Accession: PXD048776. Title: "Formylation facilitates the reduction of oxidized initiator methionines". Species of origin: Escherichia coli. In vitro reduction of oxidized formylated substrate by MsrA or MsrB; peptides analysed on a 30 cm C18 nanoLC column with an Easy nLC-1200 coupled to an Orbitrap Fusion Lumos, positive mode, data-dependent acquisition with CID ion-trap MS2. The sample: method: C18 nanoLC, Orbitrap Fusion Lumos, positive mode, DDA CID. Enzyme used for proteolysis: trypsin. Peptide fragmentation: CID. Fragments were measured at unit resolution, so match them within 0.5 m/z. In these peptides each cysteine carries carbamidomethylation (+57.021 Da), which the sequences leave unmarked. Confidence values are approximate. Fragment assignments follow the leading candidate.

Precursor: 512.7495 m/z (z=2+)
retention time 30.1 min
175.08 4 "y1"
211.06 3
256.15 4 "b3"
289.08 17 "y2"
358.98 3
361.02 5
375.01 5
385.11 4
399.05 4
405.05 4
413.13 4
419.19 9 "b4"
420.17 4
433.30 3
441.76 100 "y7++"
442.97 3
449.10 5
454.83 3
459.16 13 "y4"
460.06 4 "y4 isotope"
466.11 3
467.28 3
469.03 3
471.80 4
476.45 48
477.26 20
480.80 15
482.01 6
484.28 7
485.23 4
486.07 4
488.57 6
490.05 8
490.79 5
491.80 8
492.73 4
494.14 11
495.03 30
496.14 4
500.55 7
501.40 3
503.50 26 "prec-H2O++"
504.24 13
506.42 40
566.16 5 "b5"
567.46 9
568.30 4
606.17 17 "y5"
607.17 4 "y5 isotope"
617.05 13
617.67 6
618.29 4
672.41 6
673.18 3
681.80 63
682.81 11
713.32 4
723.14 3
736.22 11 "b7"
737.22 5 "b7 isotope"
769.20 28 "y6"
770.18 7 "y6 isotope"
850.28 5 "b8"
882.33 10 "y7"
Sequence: AALM(diox)M(ox)GINR
Match probability: 90%
Not ruled out: -
Modifications: dioxidation on M4 and oxidation on M5; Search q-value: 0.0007; Protein: DNA-binding protein Fis (fis, P0A6R5); Observed mass: 1023.484 Da; Residues whose order the peaks leave open: G6-I7